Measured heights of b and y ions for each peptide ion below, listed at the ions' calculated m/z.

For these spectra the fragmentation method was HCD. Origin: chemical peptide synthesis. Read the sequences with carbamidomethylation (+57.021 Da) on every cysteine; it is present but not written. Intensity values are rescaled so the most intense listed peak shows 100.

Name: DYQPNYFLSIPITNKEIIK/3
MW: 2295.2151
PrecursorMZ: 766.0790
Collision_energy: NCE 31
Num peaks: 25
147.113 7 y1
260.197 8 y2
279.098 44 b2
373.281 4 y3
407.156 22 b3
502.324 4 y4
528.327 39 y9²⁺
584.869 3 y10²⁺
628.385 4 y11²⁺
630.419 3 y5
684.927 7 y12²⁺
744.461 3 y6
758.461 9 y13²⁺
781.315 2 b6
839.993 4 y14²⁺
845.509 13 y7
897.014 4 y15²⁺
945.540 46 y16²⁺
958.593 4 y8
1055.646 100 y9
1168.730 10 y10
1255.762 20 y11
1368.846 9 y12
1515.915 4 y13
1678.978 1 y14

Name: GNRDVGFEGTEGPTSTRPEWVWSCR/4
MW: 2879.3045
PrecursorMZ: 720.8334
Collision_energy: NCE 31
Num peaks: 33
175.119 11 y1
335.150 2 y2
422.182 7 y3
443.200 6 b4
466.715 3 b9²⁺
517.239 3 b10²⁺
542.268 7 b5
554.600 11 y13³⁺
599.290 14 b6
608.261 11 y4
610.271 2 b12²⁺
638.306 4 y9²⁺
669.311 5 y17³⁺
688.830 10 y10²⁺
707.329 5 y5
732.346 20 y11²⁺
746.358 18 b7
782.870 21 y12²⁺
831.396 64 y13²⁺
859.907 100 y14²⁺
875.401 20 b8
893.409 4 y6
924.428 30 y15²⁺
932.422 11 b9
974.952 6 y16²⁺
994.459 6 b19²⁺
1003.463 13 y17²⁺
1033.470 5 b10
1067.984 3 y18²⁺
1087.499 4 b20²⁺
1119.504 7 y8
1162.512 7 b11
1219.534 6 b12

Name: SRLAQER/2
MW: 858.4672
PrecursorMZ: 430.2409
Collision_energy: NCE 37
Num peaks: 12
175.119 92 y1
244.140 27 b2
278.664 2 b5²⁺
304.162 11 y2
357.224 11 b3
386.725 7 y6²⁺
428.262 38 b4
432.220 20 y3
503.257 81 y4
556.320 37 b5
616.341 100 y5
685.363 20 b6

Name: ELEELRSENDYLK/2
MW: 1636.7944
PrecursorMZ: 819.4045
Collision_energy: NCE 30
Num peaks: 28
147.113 70 y1
243.134 13 b2
260.197 48 y2
372.177 6 b3
423.260 45 y3
501.219 5 b4
538.287 5 y4
569.299 11 y9²⁺
608.278 18 b10²⁺
633.820 13 y10²⁺
652.330 10 y5
689.810 5 b11²⁺
698.341 10 y11²⁺
746.352 3 b12²⁺
754.883 19 y12²⁺
770.404 7 b6
781.373 2 y6
857.436 2 b7
868.405 9 y7
986.479 10 b8
1024.506 5 y8
1100.522 6 b9
1137.590 5 y9
1215.549 100 b10
1266.632 4 y10
1378.612 50 b11
1395.675 5 y11
1491.696 37 b12

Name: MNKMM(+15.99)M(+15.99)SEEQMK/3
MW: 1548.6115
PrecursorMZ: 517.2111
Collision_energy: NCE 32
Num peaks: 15
147.113 48 y1
246.091 15 b2
278.153 18 y2
374.186 30 b3
406.212 7 y3
505.226 12 b4
535.254 20 y4
652.262 25 b5
652.771 52 y10²⁺
664.297 21 y5
709.793 100 y11²⁺
751.329 52 y6
898.365 23 y7
1045.400 16 y8
1176.440 25 y9

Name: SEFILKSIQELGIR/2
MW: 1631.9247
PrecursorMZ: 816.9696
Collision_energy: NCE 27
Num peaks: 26
175.119 6 y1
217.082 11 b2
345.224 8 y3
364.150 57 b3
458.309 10 y4
477.234 49 b4
522.314 11 y9²⁺
578.856 16 y10²⁺
587.351 16 y5
590.318 22 b5
635.398 14 y11²⁺
708.932 49 y12²⁺
715.410 18 y6
718.413 2 b6
773.454 1 y13²⁺
805.445 11 b7
828.494 22 y7
915.526 100 y8
918.529 2 b8
1043.621 58 y9
1046.588 2 b9
1156.705 37 y10
1175.631 2 b10
1269.789 4 y11
1288.715 1 b11
1416.857 2 y12

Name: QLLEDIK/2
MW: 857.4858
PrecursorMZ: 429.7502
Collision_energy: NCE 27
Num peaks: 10
147.113 33 y1
242.150 8 b2
260.197 100 y2
309.179 21 y5²⁺
355.234 2 b3
365.721 2 y6²⁺
375.224 26 y3
504.266 52 y4
617.350 69 y5
730.435 8 y6

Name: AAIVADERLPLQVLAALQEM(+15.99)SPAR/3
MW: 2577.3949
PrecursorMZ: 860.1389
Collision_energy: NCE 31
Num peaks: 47
143.081 10 b2
175.119 15 y1
246.156 3 y2
256.166 96 b3
343.209 36 y3
355.234 40 b4
413.725 3 b8²⁺
417.692 6 y7²⁺
426.271 18 b5
430.241 37 y4
470.267 4 b9²⁺
474.234 8 y8²⁺
509.753 3 y9²⁺
518.793 10 b10²⁺
541.298 4 b6
545.271 2 y10²⁺
575.335 13 b11²⁺
577.276 35 y5
601.814 2 y11²⁺
639.364 95 b12²⁺
670.341 3 b7
688.898 94 b13²⁺
706.319 63 y6
745.440 15 b14²⁺
780.959 14 b15²⁺
816.478 3 b16²⁺
826.442 21 b8
834.377 100 y7
939.526 69 b9
947.461 67 y8
955.038 3 y17²⁺
1018.499 68 y9
1036.579 2 b10
1077.073 18 y19²⁺
1089.536 75 y10
1112.591 38 y20²⁺
1149.663 39 b11
1162.126 20 y21²⁺
1202.620 28 y11
1218.668 3 y22²⁺
1277.721 36 b12
1301.688 9 y12
1376.790 26 b13
1489.874 9 b14
1560.911 4 b15
1631.948 5 b16
1745.032 4 b17

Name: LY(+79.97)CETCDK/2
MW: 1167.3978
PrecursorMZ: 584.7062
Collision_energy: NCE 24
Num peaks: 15
147.113 7 y1
262.140 9 y2
357.121 76 b2
406.649 3 y6²⁺
422.170 13 y3
517.152 13 b3
523.218 22 y4
528.164 4 y7²⁺
646.194 9 b4
652.261 18 y5
747.242 5 b5
812.291 100 y6
907.273 2 b6
1022.299 5 b7
1055.321 45 y7

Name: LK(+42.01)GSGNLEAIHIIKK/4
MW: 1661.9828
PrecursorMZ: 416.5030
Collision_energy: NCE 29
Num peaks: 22
147.113 55 y1
171.113 2 b3²⁺
243.140 14 b5²⁺
275.208 23 y2
284.197 55 b2
300.161 6 b6²⁺
319.721 84 y5²⁺
341.218 22 b3
376.263 20 y6²⁺
388.292 26 y3
411.782 100 y7²⁺
428.250 32 b4
476.303 46 y8²⁺
485.272 44 b5
501.376 33 y4
532.845 14 y9²⁺
599.315 57 b6
638.435 46 y5
712.399 7 b7
751.519 10 y6
822.556 10 y7
951.599 4 y8

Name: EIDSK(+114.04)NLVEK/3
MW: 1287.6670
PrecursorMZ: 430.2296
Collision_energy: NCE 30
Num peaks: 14
147.113 61 y1
188.116 2 y3²⁺
243.134 7 b2
244.658 6 y4²⁺
276.155 72 y2
375.224 100 y3
422.748 9 y6²⁺
466.264 14 y7²⁺
488.308 38 y4
523.777 10 y8²⁺
602.351 58 y5
844.489 3 y6
931.521 1 y7
1046.548 1 y8

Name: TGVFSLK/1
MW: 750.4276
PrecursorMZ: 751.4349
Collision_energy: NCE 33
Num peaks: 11
147.113 50 y1
159.076 17 b2
258.145 97 b3
260.197 45 y2
347.229 100 y3
405.213 16 b4
492.245 29 b5
494.297 87 y4
593.366 12 y5
605.329 11 b6
650.387 11 y6